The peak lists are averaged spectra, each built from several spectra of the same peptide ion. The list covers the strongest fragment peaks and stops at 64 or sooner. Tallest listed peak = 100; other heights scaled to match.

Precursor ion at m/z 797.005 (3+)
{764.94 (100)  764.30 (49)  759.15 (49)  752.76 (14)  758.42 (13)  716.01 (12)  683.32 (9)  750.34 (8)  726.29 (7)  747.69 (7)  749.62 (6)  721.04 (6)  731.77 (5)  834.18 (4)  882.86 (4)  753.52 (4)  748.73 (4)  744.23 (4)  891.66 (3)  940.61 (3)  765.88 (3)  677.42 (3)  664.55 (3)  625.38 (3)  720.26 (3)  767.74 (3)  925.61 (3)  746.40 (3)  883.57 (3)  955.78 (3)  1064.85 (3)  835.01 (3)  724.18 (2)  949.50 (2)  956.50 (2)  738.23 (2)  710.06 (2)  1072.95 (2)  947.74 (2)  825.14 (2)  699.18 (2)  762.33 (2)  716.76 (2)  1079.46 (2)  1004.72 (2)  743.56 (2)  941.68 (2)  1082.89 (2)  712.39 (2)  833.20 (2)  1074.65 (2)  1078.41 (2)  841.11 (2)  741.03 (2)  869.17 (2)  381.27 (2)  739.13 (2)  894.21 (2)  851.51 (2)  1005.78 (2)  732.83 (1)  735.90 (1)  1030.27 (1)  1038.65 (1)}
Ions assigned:
m/z 764.30: precursor-H3PO4^3
m/z 759.15: y18^3
m/z 752.76: y13-H3PO4^2 or y18-H2O^3
m/z 716.01: y17^3 or b18-H3PO4^3
m/z 683.32: y17-H3PO4^3
m/z 721.04: b11^2
m/z 882.86: y14^2
m/z 625.38: b5
m/z 949.50: y8
Best candidate: DEHKDYHQHHLGTS[+79.9663]NEFSK (confidence 0.60) or DEHKDYHQHHLGT[+79.9663]SNEFSK (confidence 0.25) or DEHKDYHQHHLGTSNEFS[+79.9663]K (confidence 0.10)

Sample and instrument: Organism of origin: Plasmodium falciparum. Peptide fragmentation: CID. Fragment m/z values are accurate only to about 0.5.